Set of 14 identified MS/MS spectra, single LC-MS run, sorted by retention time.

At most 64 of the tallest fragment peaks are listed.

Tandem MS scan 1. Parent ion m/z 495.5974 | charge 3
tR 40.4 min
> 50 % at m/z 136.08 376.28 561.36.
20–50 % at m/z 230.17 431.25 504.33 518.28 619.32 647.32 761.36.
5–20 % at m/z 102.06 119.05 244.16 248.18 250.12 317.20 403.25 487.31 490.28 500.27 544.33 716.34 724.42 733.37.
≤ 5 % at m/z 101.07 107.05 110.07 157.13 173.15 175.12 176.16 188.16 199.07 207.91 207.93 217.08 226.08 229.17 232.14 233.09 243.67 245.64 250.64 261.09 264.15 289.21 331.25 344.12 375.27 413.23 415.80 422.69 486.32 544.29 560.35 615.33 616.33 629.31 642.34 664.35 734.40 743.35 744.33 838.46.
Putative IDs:
  [TMT6plex]-SNSENYGQK[TMT6plex] [very strong, 99%]
Calculated monoisotopic mass: 1483.7673 Da
Explained intensity: 83%
Backbone bonds with an ion: 8 of 8
Protein: Cardiomyopathy-associated protein 5 (Cmya5, Q70KF4)
Precursor neutral mass: 1483.770 Da
Fragment ions: immonium Q 101.07 | immonium E 102.06 | immonium Y 136.08 | int(SE-18) 199.07 | int(SE) 217.08 | intact tag 230.17 | y2-17^2+ 244.16 | a1 289.21 | b1 317.20 | y1 376.28 | a2 403.25 | b2-18 413.23 | b2 431.25 | y2-18 486.32 | y2-17 487.31 | a3 490.28 | b3-18 500.27 | y2 504.33 | b3 518.28 | y3-17 544.33 | y3 561.36 | a4 619.32 | b4-18 629.31 | b4 647.32 | y4 724.42 | a5 733.37 | b5-18 743.35 | b5-17 744.33 | b5 761.36 | y5 838.46

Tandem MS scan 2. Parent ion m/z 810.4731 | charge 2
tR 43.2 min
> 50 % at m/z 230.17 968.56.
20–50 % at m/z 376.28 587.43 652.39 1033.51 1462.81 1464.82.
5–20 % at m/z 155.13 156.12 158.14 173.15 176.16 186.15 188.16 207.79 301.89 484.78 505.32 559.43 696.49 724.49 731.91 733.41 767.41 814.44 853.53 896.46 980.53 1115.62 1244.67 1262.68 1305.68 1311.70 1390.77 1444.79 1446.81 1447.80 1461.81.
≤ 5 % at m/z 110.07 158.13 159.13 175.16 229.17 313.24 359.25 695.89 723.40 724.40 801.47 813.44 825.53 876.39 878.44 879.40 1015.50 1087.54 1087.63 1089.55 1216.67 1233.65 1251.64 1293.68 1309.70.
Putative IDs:
  [TMT6plex]-K[TMT6plex]HEDFEK[TMT6plex] [very strong, 99%]
Calculated monoisotopic mass: 1618.9287 Da
Explained intensity: 58%
Backbone bonds with an ion: 6 of 6
Protein: Spectrin alpha chain, non-erythrocytic 1 (Sptan1, P16546)
Precursor neutral mass: 1618.932 Da
Fragment ions: immonium H 110.07 | intact tag 230.17 | y1-17 359.25 | y1 376.28 | b4^2+ 484.78 | y2 505.32 | a1 559.43 | b1 587.43 | y3 652.39 | a2 696.49 | b2 724.49 | y4 767.41 | precursor-18^2+ 801.47 | a3 825.53 | b3 853.53 | y5-18 878.44 | y5 896.46 | b4 968.56 | y6-18 1015.50 | y6 1033.51 | a5 1087.63 | b5 1115.62 | a6 1216.67 | b6 1244.67

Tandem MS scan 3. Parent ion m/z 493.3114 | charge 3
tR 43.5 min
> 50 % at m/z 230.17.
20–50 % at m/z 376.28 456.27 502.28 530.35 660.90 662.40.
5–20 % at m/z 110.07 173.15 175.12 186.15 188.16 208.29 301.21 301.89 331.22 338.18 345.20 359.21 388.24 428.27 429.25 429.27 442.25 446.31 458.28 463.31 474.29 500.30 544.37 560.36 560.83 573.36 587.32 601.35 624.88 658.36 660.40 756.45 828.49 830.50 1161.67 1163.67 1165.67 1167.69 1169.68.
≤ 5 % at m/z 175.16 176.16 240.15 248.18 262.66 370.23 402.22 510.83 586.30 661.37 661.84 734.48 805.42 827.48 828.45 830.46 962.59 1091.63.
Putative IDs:
  [TMT6plex]-EVEASK[TMT6plex]K[TMT6plex] [strong, 90%]
Calculated monoisotopic mass: 1476.9120 Da
Explained intensity: 28%
Backbone bonds with an ion: 5 of 6
Protein: Protein kinase C and casein kinase II substrate protein 3 (Pacsin3, Q99JB8)
Precursor neutral mass: 1476.912 Da
Fragment ions: intact tag 230.17 | a1 331.22 | b1 359.21 | y1 376.28 | y4^2+ 446.31 | b2 458.28 | y5^2+ 510.83 | y6^2+ 560.36 | b3 587.32 | b4 658.36

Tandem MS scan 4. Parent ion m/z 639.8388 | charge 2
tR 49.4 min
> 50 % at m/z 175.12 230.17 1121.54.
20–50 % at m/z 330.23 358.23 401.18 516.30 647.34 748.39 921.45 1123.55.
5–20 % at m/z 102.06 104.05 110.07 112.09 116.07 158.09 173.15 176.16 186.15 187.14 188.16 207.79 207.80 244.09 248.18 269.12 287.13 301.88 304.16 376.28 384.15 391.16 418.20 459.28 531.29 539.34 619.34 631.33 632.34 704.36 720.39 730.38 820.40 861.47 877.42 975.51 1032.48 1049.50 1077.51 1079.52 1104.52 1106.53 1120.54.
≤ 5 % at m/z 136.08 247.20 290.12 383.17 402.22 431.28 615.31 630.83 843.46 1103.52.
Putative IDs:
  [TMT6plex]-QTGMTLNER [very strong, 99%]
Calculated monoisotopic mass: 1277.6601 Da
Explained intensity: 64%
Backbone bonds with an ion: 8 of 8
Protein: UAP56-interacting factor (Fyttd1, Q91Z49)
Precursor neutral mass: 1277.663 Da
Fragment ions: immonium E 102.06 | immonium M 104.05 | immonium R-17 112.09 | y1-17 158.09 | y1 175.12 | intact tag 230.17 | int(NE) 244.09 | y2-17 287.13 | int(TGM) 290.12 | y2 304.16 | a1 330.23 | b1 358.23 | int(TGMT) 391.16 | y3-17 401.18 | y3 418.20 | a2 431.28 | b2 459.28 | b3 516.30 | y4 531.29 | y5-17 615.31 | a4 619.34 | precursor-18^2+ 630.83 | precursor-17^2+ 631.33 | y5 632.34 | b4 647.34 | a5 720.39 | b5-18 730.38 | b5 748.39 | y7 820.40 | b6-18 843.46 | b6 861.47 | y8 921.45 | b7 975.51

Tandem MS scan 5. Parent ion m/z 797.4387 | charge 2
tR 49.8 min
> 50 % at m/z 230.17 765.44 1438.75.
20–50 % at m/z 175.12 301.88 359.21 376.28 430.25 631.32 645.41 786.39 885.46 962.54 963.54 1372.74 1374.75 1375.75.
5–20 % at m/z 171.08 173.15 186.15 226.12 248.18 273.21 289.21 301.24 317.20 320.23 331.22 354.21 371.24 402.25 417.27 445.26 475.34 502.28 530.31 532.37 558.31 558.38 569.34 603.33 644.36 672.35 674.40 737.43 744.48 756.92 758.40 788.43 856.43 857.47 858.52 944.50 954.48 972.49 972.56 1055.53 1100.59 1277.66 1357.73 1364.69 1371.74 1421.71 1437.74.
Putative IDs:
  [TMT6plex]-EAQNNVSM[Oxidation]VK[TMT6plex] [very strong, 99%]
Calculated monoisotopic mass: 1592.8598 Da
Explained intensity: 51%
Backbone bonds with an ion: 9 of 9
Protein: Nebulette (Nebl, B7ZCI2)
Precursor neutral mass: 1592.863 Da
Fragment ions: intact tag 230.17 | a1 331.22 | b1 359.21 | y1 376.28 | a2 402.25 | b2 430.25 | y2 475.34 | a3 530.31 | b3 558.31 | y3-64 558.38 | a4 644.36 | y4-64 645.41 | b4 672.35 | y5-64 744.48 | a5 758.40 | precursor-64^2+ 765.44 | b5 786.39 | precursor-18^2+ 788.43 | a6 857.47 | y6-64 858.52 | b6 885.46 | a7 944.50 | b7-18 954.48 | b7 972.49 | y7-64 972.56 | b8-64 1055.53

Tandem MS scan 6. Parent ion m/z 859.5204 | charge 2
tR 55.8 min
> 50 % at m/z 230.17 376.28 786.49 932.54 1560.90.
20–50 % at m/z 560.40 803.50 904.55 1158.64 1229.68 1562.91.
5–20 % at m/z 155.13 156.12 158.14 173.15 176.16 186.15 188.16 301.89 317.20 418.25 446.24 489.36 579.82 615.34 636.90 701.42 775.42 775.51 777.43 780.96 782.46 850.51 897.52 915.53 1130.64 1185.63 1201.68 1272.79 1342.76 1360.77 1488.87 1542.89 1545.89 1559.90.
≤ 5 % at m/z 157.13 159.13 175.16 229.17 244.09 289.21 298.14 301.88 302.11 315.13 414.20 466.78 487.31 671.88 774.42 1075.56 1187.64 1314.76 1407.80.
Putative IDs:
  [TMT6plex]-SEK[TMT6plex]EPEAIK[TMT6plex] [very strong, 99%]
Calculated monoisotopic mass: 1717.0230 Da
Explained intensity: 68%
Backbone bonds with an ion: 7 of 8
Protein: Titin (Ttn, A2ASS6)
Precursor neutral mass: 1717.026 Da
Fragment ions: intact tag 230.17 | a1 289.21 | int(PEA) 298.14 | b1 317.20 | y1 376.28 | a2 418.25 | b2 446.24 | b4^2+ 466.78 | int(EK[TMT6plex]) 487.31 | y2 489.36 | y3 560.40 | b6^2+ 579.82 | b7^2+ 615.34 | y7^2+ 636.90 | b8^2+ 671.88 | y8^2+ 701.42 | a3 775.51 | y5 786.49 | b3 803.50 | precursor-18^2+ 850.51 | y6-18 897.52 | a4 904.55 | y6 915.53 | b4 932.54 | a6 1130.64 | b6 1158.64 | a7 1201.68 | b7 1229.68 | y7 1272.79 | a8 1314.76 | b8 1342.76

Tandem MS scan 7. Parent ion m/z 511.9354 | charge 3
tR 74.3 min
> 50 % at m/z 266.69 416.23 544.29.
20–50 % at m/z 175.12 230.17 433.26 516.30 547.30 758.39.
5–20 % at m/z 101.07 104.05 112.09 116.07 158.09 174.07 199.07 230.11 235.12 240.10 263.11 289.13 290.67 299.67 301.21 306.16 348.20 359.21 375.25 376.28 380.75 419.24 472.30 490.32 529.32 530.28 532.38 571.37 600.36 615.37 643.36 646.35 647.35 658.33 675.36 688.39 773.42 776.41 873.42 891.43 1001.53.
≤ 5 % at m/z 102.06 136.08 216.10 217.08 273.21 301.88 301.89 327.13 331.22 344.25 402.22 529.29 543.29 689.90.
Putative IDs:
  [TMT6plex]-ADQVDTQQLMR [very strong, 99%]
Calculated monoisotopic mass: 1532.7820 Da
Explained intensity: 63%
Backbone bonds with an ion: 10 of 10
Protein: EH domain-containing protein 4 (Ehd4, Q9EQP2)
Precursor neutral mass: 1532.784 Da
Fragment ions: immonium Q 101.07 | immonium M 104.05 | immonium R-17 112.09 | y1-17 158.09 | y1 175.12 | int(DT-18) 199.07 | int(DT) 217.08 | int(TQ) 230.11 | intact tag 230.17 | a1 273.21 | y2-17 289.13 | b1 301.21 | y2 306.16 | y3-17 402.22 | b2 416.23 | y3 419.24 | a3 516.30 | y4-18 529.29 | y4-17 530.28 | b3 544.29 | y4 547.30 | a4 615.37 | b4 643.36 | y5-17 658.33 | y5 675.36 | b5 758.39 | y6 776.41 | y7-18 873.42 | y7 891.43

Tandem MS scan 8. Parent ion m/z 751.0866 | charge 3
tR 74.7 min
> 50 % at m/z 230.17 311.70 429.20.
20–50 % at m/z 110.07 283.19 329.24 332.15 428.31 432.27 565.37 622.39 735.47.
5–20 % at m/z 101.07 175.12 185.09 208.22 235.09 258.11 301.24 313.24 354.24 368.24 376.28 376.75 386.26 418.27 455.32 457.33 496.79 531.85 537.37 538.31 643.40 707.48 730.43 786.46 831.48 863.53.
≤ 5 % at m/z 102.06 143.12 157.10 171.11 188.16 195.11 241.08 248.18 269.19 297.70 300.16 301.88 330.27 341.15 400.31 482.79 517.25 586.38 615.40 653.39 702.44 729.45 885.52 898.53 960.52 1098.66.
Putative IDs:
  [TMT6plex]-VVHGLQETSGEVK[TMT6plex]PPSE [very strong, 99%]
Calculated monoisotopic mass: 2250.2262 Da
Explained intensity: 78%
Backbone bonds with an ion: 12 of 16
Protein: UPF0461 protein C5orf24 homolog (Q80X32)
Precursor neutral mass: 2250.238 Da
Fragment ions: immonium Q 101.07 | immonium E 102.06 | immonium H 110.07 | int(GL-28) 143.12 | int(PS-28) 157.10 | int(GL) 171.11 | int(PS) 185.09 | int(PP) 195.11 | intact tag 230.17 | y2 235.09 | int(QE) 258.11 | b3^2+ 283.19 | a1 301.24 | b4^2+ 311.70 | b1 329.24 | y3 332.15 | b5^2+ 368.24 | a2 400.31 | b2 428.31 | y4 429.20 | b6^2+ 432.27 | int(K[TMT6plex]P) 455.32 | int(VK[TMT6plex]) 457.33 | b7^2+ 496.79 | a3 537.37 | b8-18^2+ 538.31 | b3 565.37 | int(EVK[TMT6plex]) 586.38 | b4 622.39 | int(GEVK[TMT6plex]) 643.40 | a5 707.48 | b5 735.47 | y5 786.46 | b6 863.53 | y6 885.52

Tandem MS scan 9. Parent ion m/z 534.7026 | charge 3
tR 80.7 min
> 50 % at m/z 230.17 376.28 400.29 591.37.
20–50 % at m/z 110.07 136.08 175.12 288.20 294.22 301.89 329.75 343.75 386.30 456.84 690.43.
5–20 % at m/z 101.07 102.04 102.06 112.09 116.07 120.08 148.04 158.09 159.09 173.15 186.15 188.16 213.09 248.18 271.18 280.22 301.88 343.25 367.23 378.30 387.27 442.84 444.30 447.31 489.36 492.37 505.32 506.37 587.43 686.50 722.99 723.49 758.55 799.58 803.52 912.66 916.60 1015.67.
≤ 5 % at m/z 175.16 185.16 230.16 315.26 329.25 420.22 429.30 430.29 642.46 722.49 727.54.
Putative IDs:
  [TMT6plex]-K[TMT6plex]VLLVGSAK[TMT6plex] [very strong, 99%]
Calculated monoisotopic mass: 1601.0848 Da
Explained intensity: 50%
Backbone bonds with an ion: 7 of 8
Protein: Tryptophan--tRNA ligase, mitochondrial (Wars2, Q9CYK1)
Precursor neutral mass: 1601.086 Da
Fragment ions: intact tag 230.17 | b1^2+ 294.22 | b2^2+ 343.75 | y1 376.28 | b3^2+ 400.29 | y2-18 429.30 | y2-17 430.29 | y2 447.31 | b4^2+ 456.84 | b5^2+ 506.37 | b1 587.43 | y4 591.37 | b2 686.50 | y5 690.43 | b3 799.58 | y6 803.52 | b4 912.66 | y7 916.60 | y8 1015.67

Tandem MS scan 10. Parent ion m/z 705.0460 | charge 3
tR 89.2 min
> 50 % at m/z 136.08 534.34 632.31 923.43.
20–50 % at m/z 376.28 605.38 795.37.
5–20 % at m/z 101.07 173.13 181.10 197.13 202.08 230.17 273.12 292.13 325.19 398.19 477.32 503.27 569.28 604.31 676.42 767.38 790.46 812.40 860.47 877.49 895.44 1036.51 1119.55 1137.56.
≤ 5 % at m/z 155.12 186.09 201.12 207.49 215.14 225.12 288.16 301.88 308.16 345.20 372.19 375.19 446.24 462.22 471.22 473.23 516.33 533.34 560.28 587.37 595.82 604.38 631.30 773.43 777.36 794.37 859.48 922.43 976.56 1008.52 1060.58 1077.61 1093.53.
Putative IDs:
  [TMT6plex]-DTGEYQLTVSNAAGTK[TMT6plex] [very strong, 99%]
Calculated monoisotopic mass: 2112.1105 Da
Explained intensity: 88%
Backbone bonds with an ion: 15 of 15
Protein: Titin (Ttn, A2ASS6)
Precursor neutral mass: 2112.116 Da
Fragment ions: immonium Q 101.07 | immonium Y 136.08 | int(TV-28) 173.13 | int(NA) 186.09 | int(LT-18) 197.13 | int(TV) 201.12 | int(SN) 202.08 | int(LT) 215.14 | intact tag 230.17 | int(SNA) 273.12 | int(TVS) 288.16 | int(YQ) 292.13 | b1 345.20 | int(VSNA) 372.19 | y1 376.28 | b2 446.24 | y2 477.32 | b3 503.27 | y3-18 516.33 | y3 534.34 | y4-18 587.37 | a4 604.31 | y4 605.38 | b4 632.31 | y5 676.42 | a5 767.38 | y6-17 773.43 | b5-18 777.36 | y6 790.46 | b5 795.37 | y7-18 859.48 | y7-17 860.47 | y7 877.49 | a6 895.44 | b6 923.43 | y8 976.56 | a7 1008.52 | b7 1036.51 | y9-17 1060.58 | y9 1077.61 | b8-18 1119.55 | b8 1137.56

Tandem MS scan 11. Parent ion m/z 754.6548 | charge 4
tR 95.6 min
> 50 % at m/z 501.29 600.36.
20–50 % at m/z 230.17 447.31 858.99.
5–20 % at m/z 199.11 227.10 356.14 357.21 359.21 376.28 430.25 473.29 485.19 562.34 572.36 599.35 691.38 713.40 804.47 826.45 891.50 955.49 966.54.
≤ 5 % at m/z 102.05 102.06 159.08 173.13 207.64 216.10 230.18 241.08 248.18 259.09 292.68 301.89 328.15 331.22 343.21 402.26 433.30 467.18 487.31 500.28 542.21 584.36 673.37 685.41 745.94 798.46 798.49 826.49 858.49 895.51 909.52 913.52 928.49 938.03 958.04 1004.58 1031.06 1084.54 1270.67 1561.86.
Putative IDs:
  [TMT6plex]-EAAVPEEEGGTPEK[TMT6plex]EISIEDAK[TMT6plex] [very strong, 99%]
Calculated monoisotopic mass: 3014.5904 Da
Explained intensity: 89%
Backbone bonds with an ion: 18 of 21
Protein: Ryanodine receptor 2 (Ryr2, E9Q401)
Precursor neutral mass: 3014.590 Da
Fragment ions: immonium E 102.05 | int(GT) 159.08 | int(TP) 199.11 | int(GGT) 216.10 | int(PE) 227.10 | intact tag 230.17 | int(EE-18) 241.08 | int(EE) 259.09 | int(TPE) 328.15 | a1 331.22 | int(PEE) 356.14 | b1 359.21 | y1 376.28 | a2 402.26 | b2 430.25 | y2 447.31 | a3 473.29 | int(PEEE) 485.19 | int(EK[TMT6plex]) 487.31 | b3 501.29 | int(PEEEG) 542.21 | y3 562.34 | a4 572.36 | int(PEK[TMT6plex]) 584.36 | b4 600.36 | y4-18 673.37 | int(TPEK[TMT6plex]) 685.41 | y4 691.38 | int(PEK[TMT6plex]E) 713.40 | y9^2+ 745.94 | a6 798.46 | y5 804.47 | b6 826.45 | int(PEK[TMT6plex]EI) 826.49 | y11^2+ 858.99 | y6 891.50 | y12^2+ 909.52 | int(PEK[TMT6plex]EIS) 913.52 | y13^2+ 938.03 | b7 955.49 | y14^2+ 966.54 | y7 1004.58 | y15^2+ 1031.06 | b8 1084.54

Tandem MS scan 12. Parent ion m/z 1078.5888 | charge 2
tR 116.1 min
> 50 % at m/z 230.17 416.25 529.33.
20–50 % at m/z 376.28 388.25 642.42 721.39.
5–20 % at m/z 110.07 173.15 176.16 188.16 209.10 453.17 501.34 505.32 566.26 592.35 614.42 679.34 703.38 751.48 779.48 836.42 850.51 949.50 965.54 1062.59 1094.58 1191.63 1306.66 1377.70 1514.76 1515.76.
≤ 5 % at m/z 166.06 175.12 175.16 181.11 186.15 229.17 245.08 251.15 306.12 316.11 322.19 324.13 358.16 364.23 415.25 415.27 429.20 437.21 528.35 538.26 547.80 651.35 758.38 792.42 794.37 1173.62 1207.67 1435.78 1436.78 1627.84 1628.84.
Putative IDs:
  [TMT6plex]-WIIHADELLDESEK[TMT6plex] [very strong, 99%]
Calculated monoisotopic mass: 2155.1567 Da
Explained intensity: 89%
Backbone bonds with an ion: 13 of 13
Protein: Dystrophin (Dmd, P11531)
Precursor neutral mass: 2155.163 Da
Fragment ions: immonium H 110.07 | int(HA-28) 181.11 | int(HA) 209.10 | intact tag 230.17 | int(DE) 245.08 | int(IH) 251.15 | int(ADE) 316.11 | int(IHA) 322.19 | int(HAD) 324.13 | int(DEL) 358.16 | int(IIH) 364.23 | y1 376.28 | a1 388.25 | b1 416.25 | int(ADEL) 429.20 | int(IHAD) 437.21 | int(HADE) 453.17 | a2 501.34 | y2 505.32 | b2 529.33 | b7^2+ 547.80 | y3 592.35 | a3 614.42 | b3 642.42 | y4-18 703.38 | y4 721.39 | a4 751.48 | b4 779.48 | y5 836.42 | b5 850.51 | y6 949.50 | b6 965.54 | y7 1062.59 | b7 1094.58 | y8-18 1173.62 | y8 1191.63 | b8 1207.67 | y9 1306.66 | y10 1377.70 | b10 1435.78 | b10 isotope 1436.78 | y11 1514.76 | y11 isotope 1515.76 | y12 1627.84 | y12 isotope 1628.84

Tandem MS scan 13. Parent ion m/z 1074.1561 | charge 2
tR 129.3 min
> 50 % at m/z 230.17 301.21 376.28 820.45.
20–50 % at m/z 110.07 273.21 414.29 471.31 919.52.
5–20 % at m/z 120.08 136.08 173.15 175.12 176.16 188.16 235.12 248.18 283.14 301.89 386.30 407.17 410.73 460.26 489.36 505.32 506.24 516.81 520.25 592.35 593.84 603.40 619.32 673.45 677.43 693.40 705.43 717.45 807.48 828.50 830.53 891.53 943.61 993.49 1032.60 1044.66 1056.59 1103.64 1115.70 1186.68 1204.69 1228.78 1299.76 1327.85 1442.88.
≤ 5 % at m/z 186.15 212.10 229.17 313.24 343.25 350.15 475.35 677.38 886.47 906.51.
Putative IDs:
  [TMT6plex]-AIGPHDVLATLLNNLK[TMT6plex] [very strong, 99%]
Calculated monoisotopic mass: 2146.2880 Da
Explained intensity: 76%
Backbone bonds with an ion: 14 of 15
Protein: Splicing factor 3B subunit 1 (Sf3b1, Q99NB9)
Precursor neutral mass: 2146.298 Da
Fragment ions: immonium H 110.07 | intact tag 230.17 | int(PH) 235.12 | a1 273.21 | b1 301.21 | int(PHD) 350.15 | y1 376.28 | a2 386.30 | int(GPHD) 407.17 | b2 414.29 | b3 471.31 | y2 489.36 | b8^2+ 516.81 | b10-18^2+ 593.84 | y3 603.40 | a5 677.43 | b5 705.43 | y4 717.45 | b6 820.45 | y5 830.53 | a7 891.53 | b7 919.52 | y6 943.61 | b8 1032.60 | y7 1044.66 | b9 1103.64 | y8 1115.70 | b10-18 1186.68 | b10 1204.69 | y9 1228.78 | b11-18 1299.76 | y10 1327.85 | y11 1442.88

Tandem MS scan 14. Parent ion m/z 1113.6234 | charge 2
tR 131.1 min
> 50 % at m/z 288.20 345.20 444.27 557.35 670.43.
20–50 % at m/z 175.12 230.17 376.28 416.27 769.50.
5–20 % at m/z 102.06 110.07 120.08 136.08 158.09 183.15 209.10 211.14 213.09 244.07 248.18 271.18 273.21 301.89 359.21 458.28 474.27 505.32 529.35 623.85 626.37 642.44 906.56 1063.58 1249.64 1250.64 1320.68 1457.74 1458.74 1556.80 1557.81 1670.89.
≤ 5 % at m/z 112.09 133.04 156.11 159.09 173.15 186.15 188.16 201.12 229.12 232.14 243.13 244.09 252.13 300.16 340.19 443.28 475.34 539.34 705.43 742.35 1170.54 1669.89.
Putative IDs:
  [TMT6plex]-DVIIVHAGETFVLEADIR [very strong, 99%]
Calculated monoisotopic mass: 2225.2259 Da
Explained intensity: 78%
Backbone bonds with an ion: 11 of 17
Protein: Titin (Ttn, A2ASS6)
Precursor neutral mass: 2225.232 Da
Fragment ions: immonium E 102.06 | immonium H 110.07 | immonium R-17 112.09 | immonium F 120.08 | y1-17 158.09 | y1 175.12 | int(DI-28) 201.12 | int(HA) 209.10 | int(DI) 229.12 | intact tag 230.17 | int(LE) 243.13 | y2-17 271.18 | y2 288.20 | int(ADI) 300.16 | b1 345.20 | a2 416.27 | b2 444.27 | y4 474.27 | a3 529.35 | b3-18 539.34 | b3 557.35 | b10-18^2+ 623.85 | a4 642.44 | b4 670.43 | b5 769.50 | b6 906.56 | y9 1063.58 | y11 1249.64 | y11 isotope 1250.64 | y12 1320.68 | y13 1457.74 | y13 isotope 1458.74 | y14 1556.80 | y14 isotope 1557.81 | y15 1669.89 | y15 isotope 1670.89

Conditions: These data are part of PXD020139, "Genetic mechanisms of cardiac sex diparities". Sample source (organism): Mus musculus. Experimental condition: material: heart; mixed conditions: sexes and strains or genotypes in one TMT set; fraction: 3. Cleavage enzyme: trypsin. These are HCD spectra acquired on Q Exactive HF.